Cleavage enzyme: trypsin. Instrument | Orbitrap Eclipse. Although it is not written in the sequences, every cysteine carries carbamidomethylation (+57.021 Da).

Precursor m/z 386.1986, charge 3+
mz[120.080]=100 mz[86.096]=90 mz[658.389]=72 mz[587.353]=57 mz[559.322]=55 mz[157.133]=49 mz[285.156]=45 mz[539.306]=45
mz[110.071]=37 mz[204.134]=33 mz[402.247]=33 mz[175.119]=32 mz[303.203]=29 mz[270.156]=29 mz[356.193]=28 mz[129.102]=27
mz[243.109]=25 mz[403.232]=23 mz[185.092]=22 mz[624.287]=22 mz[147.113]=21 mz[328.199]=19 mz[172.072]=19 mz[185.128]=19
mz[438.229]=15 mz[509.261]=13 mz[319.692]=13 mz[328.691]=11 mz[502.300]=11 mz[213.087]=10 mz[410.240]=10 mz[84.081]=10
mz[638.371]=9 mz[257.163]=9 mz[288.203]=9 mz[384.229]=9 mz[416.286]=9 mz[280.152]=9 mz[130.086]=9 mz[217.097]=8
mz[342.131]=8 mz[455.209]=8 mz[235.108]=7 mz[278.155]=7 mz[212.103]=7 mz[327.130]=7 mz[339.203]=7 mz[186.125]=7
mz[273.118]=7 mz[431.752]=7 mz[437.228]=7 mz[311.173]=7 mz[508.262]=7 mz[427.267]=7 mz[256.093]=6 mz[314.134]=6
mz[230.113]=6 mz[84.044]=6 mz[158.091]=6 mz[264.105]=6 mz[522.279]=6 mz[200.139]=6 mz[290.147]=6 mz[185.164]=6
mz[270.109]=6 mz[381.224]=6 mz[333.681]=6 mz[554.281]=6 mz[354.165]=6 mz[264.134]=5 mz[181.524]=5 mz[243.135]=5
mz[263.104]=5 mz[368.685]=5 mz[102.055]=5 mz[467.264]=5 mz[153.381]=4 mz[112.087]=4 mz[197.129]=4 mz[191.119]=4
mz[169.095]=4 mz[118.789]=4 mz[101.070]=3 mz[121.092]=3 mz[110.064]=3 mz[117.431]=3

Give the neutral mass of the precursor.
Result 1155.574 Da; calc: (m/z − 1.00728) × 3.

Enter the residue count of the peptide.
Number of residues: 9.

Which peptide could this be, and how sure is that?
M[+15.9949]EELVHNIR (prob. 0.99)

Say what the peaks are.
86.096 Imm-L/I, 539.306 y4, 110.071 Imm-H, 402.247 y3, 175.119 y1, 270.156 y4^2+, 319.692 y5^2+, 213.087 b2-CH4SO, 638.371 y5, 288.203 y2, 342.131 b3-CH4SO, 431.752 y7-H2O^2+, 84.044 Imm-E-H2O, 158.091 y1-NH3, 522.279 y4-NH3, 554.281 b5-CH4SO, 102.055 Imm-E, 112.087 Imm-R-NH3
Likely co-fragmented peptide: LAGNLVGK [z=2] - 147.113 y1, 185.128 b2, 204.134 y2, 303.203 y3, 356.193 b4, 416.286 y4, 587.353 y6, 658.389 y7